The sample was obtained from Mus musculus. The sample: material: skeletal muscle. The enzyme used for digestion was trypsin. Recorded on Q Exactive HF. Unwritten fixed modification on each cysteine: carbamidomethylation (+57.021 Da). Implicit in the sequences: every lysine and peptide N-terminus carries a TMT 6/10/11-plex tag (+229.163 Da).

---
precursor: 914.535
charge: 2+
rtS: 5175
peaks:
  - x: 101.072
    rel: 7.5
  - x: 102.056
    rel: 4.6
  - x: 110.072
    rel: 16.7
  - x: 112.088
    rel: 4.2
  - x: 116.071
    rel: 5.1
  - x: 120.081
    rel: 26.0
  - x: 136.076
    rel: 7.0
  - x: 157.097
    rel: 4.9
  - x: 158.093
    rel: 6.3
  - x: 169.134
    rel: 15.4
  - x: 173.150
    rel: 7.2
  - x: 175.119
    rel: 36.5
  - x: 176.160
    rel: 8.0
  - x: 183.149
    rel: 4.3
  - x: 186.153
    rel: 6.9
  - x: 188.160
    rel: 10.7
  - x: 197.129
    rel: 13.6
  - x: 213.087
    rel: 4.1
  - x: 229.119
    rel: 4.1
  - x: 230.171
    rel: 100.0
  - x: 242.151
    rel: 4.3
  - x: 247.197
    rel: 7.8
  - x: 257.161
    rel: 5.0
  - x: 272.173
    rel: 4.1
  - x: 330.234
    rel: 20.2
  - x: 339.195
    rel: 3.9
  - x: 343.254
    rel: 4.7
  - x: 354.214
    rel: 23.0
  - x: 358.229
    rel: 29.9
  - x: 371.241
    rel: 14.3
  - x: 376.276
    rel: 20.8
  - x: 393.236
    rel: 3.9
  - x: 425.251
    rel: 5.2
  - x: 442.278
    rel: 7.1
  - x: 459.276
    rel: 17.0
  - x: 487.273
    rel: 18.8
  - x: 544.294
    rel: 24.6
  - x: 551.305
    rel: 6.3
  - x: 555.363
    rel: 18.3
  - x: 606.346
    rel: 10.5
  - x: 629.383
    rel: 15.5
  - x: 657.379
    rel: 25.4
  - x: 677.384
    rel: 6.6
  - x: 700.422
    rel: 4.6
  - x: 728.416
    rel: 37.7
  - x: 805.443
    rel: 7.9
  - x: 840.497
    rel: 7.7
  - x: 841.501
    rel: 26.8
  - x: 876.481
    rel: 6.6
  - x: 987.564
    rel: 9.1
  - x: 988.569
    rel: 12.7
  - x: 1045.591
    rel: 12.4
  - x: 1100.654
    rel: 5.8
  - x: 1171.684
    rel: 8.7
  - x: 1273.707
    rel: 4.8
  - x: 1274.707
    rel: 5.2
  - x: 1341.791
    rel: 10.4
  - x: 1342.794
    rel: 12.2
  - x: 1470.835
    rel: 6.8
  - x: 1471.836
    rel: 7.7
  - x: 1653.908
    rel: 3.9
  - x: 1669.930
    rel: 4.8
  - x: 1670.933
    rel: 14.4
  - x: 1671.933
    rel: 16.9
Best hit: QEGLALFGVELAPVR, probability 99%
PTMs: only the fixed ones; Molecular formula: C81[13C]4H139N20[15N]O23; Calculated monoisotopic mass: 1827.0457 Da; Cleavages seen: 12 of 14; From protein: Pre-B-cell leukemia transcription factor-interacting protein 1 (Pbxip1, Q3TVI8); Taxon: Mus musculus
What each peak is: 101.07 = imm. Q, 102.06 = imm. E, 112.09 = imm. R-NH3, 120.08 = imm. F, 157.10 = int GV, 158.09 = y1-NH3, 169.13 = int PV-CO, 175.12 = y1, 197.13 = int PV, 229.12 = int VE, 230.17 = cleaved tag, 242.15 = int GLA, 257.16 = y2-NH3, 330.23 = a1, 354.21 = y3-NH3, 358.23 = b1, 371.24 = y3, 425.25 = y4-NH3, 442.28 = y4, 459.28 = a2, 487.27 = b2, 544.29 = b3, 555.36 = y5, 629.38 = a4, 657.38 = b4, 700.42 = a5, 728.42 = b5, 840.50 = y8, 841.50 = b6, 987.56 = y9, 988.57 = b7, 1045.59 = b8, 1100.65 = y10, 1171.68 = y11, 1273.71 = b10, 1274.71 = b10 iso1, 1341.79 = y13, 1342.79 = y13 iso1, 1470.84 = y14, 1471.84 = y14 iso1